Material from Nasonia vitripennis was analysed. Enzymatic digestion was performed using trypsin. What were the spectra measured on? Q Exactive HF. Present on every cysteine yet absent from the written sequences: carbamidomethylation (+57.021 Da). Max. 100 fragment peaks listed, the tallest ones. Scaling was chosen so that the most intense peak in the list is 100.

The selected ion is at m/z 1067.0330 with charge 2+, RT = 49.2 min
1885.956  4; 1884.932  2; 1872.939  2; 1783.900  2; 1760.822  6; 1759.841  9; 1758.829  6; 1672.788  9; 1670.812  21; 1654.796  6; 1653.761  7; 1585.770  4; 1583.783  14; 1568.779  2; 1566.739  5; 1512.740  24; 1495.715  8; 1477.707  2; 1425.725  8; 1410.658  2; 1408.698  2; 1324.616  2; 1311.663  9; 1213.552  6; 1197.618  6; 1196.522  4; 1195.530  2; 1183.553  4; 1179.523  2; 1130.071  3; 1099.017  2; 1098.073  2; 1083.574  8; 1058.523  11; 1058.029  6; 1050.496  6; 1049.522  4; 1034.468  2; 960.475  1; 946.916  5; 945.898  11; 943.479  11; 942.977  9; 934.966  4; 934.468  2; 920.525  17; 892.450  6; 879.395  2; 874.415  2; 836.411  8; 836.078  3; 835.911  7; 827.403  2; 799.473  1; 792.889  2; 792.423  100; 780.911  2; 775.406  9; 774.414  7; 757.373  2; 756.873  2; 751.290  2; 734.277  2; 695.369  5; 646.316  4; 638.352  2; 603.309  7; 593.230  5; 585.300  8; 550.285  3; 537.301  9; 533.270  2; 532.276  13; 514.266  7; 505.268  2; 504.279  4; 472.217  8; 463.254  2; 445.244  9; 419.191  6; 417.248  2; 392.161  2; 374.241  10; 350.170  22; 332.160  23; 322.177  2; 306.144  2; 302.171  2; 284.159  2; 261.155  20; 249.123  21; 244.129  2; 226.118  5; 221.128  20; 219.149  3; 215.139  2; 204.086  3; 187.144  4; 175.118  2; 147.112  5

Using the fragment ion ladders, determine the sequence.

In neutral form, the 2+ precursor at m/z 1067.0330 has a mass of 2132.051 Da.

y series, reading in from the C-terminus, initial value water plus a proton (19.018):
y1 147.112: +128.094 = K
y2 261.155: +114.043 = N
y3 374.241: +113.086 = L/I
y4 537.301: +163.060 = Y
y5 638.352: +101.051 = T
y6 695.369: +57.017 = G
y7 792.423: +97.054 = P
y8 920.525: +128.102 = K
y9 1083.574: +163.049 = Y
y10 1197.618: +114.044 = N
y11 1311.663: +114.045 = N
y12 1425.725: +114.062 = N
y13 1512.740: +87.015 = S
y14 1583.783: +71.043 = A
y15 1670.812: +87.029 = S
y16 1783.900: +113.088 = L/I
y17 1884.932: +101.032 = T
Remainder from the last y ion to MH+: 248.13 = a gap that fits F + T (order open)

Starting from a proton (1.007), the b series reads from the N-terminus:
b2 249.123: +248.116 = a gap that fits F + T (order open)
b3 350.170: +101.047 = T
b4 463.254: +113.084 = L/I
b5 550.285: +87.031 = S
b ion 1050.496: +500.211 = an unresolved gap
b ion 1213.552: +163.056 = Y
b ion 1495.715: +282.163 = an unresolved gap
b ion 1759.841: +264.126 = a gap that fits T + Y (order open)
b ion 1872.939: +113.098 = L/I
From the final b ion to the full peptide (MH+, water subtracted): 242.11 = a gap that fits E + L/I, or N + Q (order open)

That gives {248.116}TLSASNNNYKPGTYLNK; these steps do not settle the rest. I and L are not distinguished.

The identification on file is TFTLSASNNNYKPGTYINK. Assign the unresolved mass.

TF accounts for the 248.116 gap (calc. 248.116).
Its calculated mass is 2132.054 Da, and the precursor gives 2132.051.

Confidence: 0.99
Fragment assignments:
147.11,y1
261.16,y2
374.24,y3
537.30,y4
638.35,y5
695.37,y6
792.42,y7
920.53,y8
1083.57,y9
1197.62,y10
1311.66,y11
1425.73,y12
1512.74,y13
756.87,y13^2
1583.78,y14
1670.81,y15
835.91,y15^2
1783.90,y16
892.45,y16^2
1884.93,y17
942.98,y17^2
249.12,b2
350.17,b3
463.25,b4
550.29,b5
1050.50,b10
1213.55,b11
1495.72,b14
1759.84,b16
1872.94,b17
244.13,y2-NH3
774.41,y7-H2O
775.41,y7-NH3
1408.70,y12-NH3
1566.74,y14-NH3
1653.76,y15-NH3
827.40,y15-NH3^2
934.47,y17-NH3^2
332.16,b3-H2O
445.24,b4-H2O
532.28,b5-H2O
603.31,b6-H2O
1195.53,b11-H2O
1196.52,b11-NH3
1324.62,b12-NH3
1477.71,b14-H2O
221.13,a2
322.18,a3
1058.03,p-H2O^2
1058.52,p-NH3^2
187.14,internal-TL-CO
215.14,internal-TL
284.16,internal-TLS-H2O
302.17,internal-TLS
419.19,internal-PGTY
646.32,internal-PGTYIN
757.37,y13^2+i
836.41,y15^2+i
943.48,y17^2+i